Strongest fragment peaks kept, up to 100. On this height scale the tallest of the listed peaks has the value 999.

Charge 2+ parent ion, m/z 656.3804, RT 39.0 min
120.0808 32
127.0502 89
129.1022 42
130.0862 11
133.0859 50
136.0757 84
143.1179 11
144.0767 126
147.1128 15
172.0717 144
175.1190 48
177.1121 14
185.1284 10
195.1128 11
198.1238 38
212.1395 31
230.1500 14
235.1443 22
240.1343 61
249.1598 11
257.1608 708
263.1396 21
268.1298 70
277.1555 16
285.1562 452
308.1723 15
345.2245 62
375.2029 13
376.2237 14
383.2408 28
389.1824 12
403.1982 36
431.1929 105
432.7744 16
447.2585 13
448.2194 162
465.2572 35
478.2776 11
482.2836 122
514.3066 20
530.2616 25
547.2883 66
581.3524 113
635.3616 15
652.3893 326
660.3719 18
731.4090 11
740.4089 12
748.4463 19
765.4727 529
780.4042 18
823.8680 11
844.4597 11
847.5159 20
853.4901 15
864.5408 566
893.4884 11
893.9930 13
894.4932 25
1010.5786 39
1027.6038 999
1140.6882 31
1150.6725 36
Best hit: (+57.02)-NLYVIAVHGIR
Reliability: 0.65
Other possibilities: none in contention
Identified fragments: {"Imm-Y": 136.0757, "a1": 144.0767, "b1": 172.0717, "y1": 175.1190, "internal IA": 185.1284, "internal YV-CO": 235.1443, "internal LY-CO": 249.1598, "a2": 257.1608, "internal YV": 263.1396, "b2-NH3": 268.1298, "internal LY": 277.1555, "b2": 285.1562, "internal AVH": 308.1723, "y3": 345.2245, "internal LYV": 376.2237, "y7++": 383.2408, "b3-NH3": 431.1929, "y8++": 432.7744, "internal YVIA": 447.2585, "b3": 448.2194, "y4-NH3": 465.2572, "y4": 482.2836, "y9++": 514.3066, "b4-NH3": 530.2616, "b4": 547.2883, "y5": 581.3524, "y6-NH3": 635.3616, "y6": 652.3893, "b5": 660.3719, "b6": 731.4090, "y7-NH3": 748.4463, "y7": 765.4727, "y8-NH3": 847.5159, "y8": 864.5408, "y9-NH3": 1010.5786, "y9": 1027.6038, "y10": 1140.6882}

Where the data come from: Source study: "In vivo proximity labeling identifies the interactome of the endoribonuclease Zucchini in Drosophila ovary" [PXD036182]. The sample under study is from Drosophila melanogaster. The sample: material: ovary; genotype: transgenic Zucchini-TurboID; treatment: bait: Zucchini-TurboID; extract: streptavidin-enriched biotinylated peptides. The peptides result from digestion with trypsin. Run on Orbitrap Eclipse, fragmented with HCD.